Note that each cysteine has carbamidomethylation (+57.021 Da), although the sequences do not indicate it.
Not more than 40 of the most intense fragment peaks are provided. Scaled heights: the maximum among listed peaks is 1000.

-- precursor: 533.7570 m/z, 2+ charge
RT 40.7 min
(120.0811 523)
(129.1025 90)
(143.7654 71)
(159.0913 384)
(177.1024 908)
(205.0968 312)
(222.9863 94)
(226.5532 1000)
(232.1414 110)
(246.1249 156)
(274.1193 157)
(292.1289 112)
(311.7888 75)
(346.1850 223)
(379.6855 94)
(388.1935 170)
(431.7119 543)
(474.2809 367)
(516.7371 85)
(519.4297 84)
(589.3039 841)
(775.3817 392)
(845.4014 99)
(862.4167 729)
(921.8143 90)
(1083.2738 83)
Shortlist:
#1 GFSWDKNGR (0.99)
Modifications: none; Elemental formula: C47H67N15O14; Error: +0.2 ppm; Peptide ends: one end was not made by the enzyme; Residues whose order the peaks leave open: G1-F2, G8-R9
Matched peaks:
- 232.1414: y2
- 346.1850: y3
- 474.2809: y4
- 589.3039: y5
- 775.3817: y6
- 388.1935: y6(2+)
- 862.4167: y7
- 431.7119: y7(2+)
- 205.0968: b2
- 292.1289: b3
- 379.6855: y6-17(2+)
- 845.4014: y7-17
- 274.1193: b3-18
- 177.1024: a2
- 120.0811: imm(F)
- 159.0913: imm(W)

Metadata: Proteins extracted by bead-beating, short SDS-PAGE migration, single band excised, cysteines alkylated, trypsin digestion; peptides analysed on Orbitrap Exploris 480 in data-dependent mode; spectral counting. The sample: organism: Fervidobacterium sp; strain: DSM 21710; genome: CP126500. Digested with trypsin. The data come from Orbitrap Exploris 480.